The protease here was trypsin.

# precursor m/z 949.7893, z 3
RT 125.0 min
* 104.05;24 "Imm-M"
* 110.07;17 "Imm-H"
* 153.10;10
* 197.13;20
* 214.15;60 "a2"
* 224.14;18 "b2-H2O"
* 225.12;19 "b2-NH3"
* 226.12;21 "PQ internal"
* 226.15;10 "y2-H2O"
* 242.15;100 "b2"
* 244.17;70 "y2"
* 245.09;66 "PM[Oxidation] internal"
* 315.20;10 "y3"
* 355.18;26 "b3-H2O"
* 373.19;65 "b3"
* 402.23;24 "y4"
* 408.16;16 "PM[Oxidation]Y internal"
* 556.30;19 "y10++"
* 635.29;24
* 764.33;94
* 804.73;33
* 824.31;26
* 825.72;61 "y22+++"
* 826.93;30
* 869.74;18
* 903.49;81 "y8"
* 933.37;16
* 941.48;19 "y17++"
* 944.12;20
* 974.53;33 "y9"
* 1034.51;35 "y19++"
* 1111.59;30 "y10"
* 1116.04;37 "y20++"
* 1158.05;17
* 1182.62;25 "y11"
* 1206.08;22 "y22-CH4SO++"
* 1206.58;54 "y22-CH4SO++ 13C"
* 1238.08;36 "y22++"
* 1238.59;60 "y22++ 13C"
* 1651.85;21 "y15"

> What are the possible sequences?
QLMPM[Oxidation]YGETEPQLMAHAPQYISAPK (prob. 0.99)